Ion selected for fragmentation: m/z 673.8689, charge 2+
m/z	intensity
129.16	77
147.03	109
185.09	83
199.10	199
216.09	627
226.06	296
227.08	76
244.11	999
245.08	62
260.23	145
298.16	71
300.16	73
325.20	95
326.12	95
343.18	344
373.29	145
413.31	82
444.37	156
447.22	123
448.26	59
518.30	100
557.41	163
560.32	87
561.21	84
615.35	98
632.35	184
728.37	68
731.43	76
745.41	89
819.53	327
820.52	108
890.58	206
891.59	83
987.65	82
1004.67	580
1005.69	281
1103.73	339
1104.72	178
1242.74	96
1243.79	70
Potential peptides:
1. NEVNAFDLAILK [0.99]
Intensity explained: 75%
Bonds covered: 9 of 11
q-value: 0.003
Termini: one end was not made by the enzyme
Residues whose order the peaks leave open: N1-E2, F6-D7
Assigned peaks:
129.16	77	y1-H2O
147.03	109	y1
185.09	83	unknown
199.10	199	unknown
216.09	627	a2
226.06	296	b2-H2O
227.08	76	unknown
244.11	999	b2
245.08	62	unknown
260.23	145	y2
298.16	71	unknown
300.16	73	unknown
325.20	95	b3-H2O
326.12	95	b3-NH3
343.18	344	b3
373.29	145	y3
413.31	82	unknown
444.37	156	y4
447.22	123	unknown
448.26	59	unknown
518.30	100	unknown
557.41	163	y5
560.32	87	unknown
561.21	84	unknown
615.35	98	unknown
632.35	184	unknown
728.37	68	unknown
731.43	76	unknown
745.41	89	unknown
819.53	327	y7
820.52	108	y7 M+1
890.58	206	y8
891.59	83	y8 M+1
987.65	82	y9-NH3
1004.67	580	y9
1005.69	281	y9 M+1
1103.73	339	y10
1104.72	178	y10 M+1
1242.74	96	unknown
1243.79	70	unknown

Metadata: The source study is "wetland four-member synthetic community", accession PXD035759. Sample conditions: organism: Ruminiclostridium cellulolyticum + Desulfovibrio vulgaris + Methanospirillum hungatei + Methanosaeta concilii; strain: H10 + Hildenborough + JF-1 + GP6; material: cells (quad-culture cell pellet); medium: modified VM medium with 10 g/L cellulose. Protease: trypsin. The spectra come from LTQ Orbitrap Elite, and fragmentation was by HCD. Fragment masses are of low resolution, good to about 0.5 m/z.